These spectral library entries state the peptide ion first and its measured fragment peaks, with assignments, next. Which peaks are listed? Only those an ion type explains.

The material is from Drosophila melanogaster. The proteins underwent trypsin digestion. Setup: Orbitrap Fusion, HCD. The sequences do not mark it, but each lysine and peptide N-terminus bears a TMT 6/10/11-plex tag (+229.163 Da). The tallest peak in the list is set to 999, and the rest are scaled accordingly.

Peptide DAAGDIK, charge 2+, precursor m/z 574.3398
230.170	618	cleaved tag
315.130	19	int AAGD
345.197	470	b1
376.276	358	y1
388.240	145	a2
416.235	247	b2
459.277	67	a3
487.272	207	b3
489.360	803	y2
544.294	96	b4
565.336	71	parent-H2O^2+
586.377	13	y3-H2O
587.361	11	y3-NH3
604.388	62	y3
641.310	15	b5-H2O
659.321	999	b5
661.409	182	y4
732.447	157	y5
744.411	20	a6
772.405	150	b6
803.484	278	y6
ID confidence: 0.99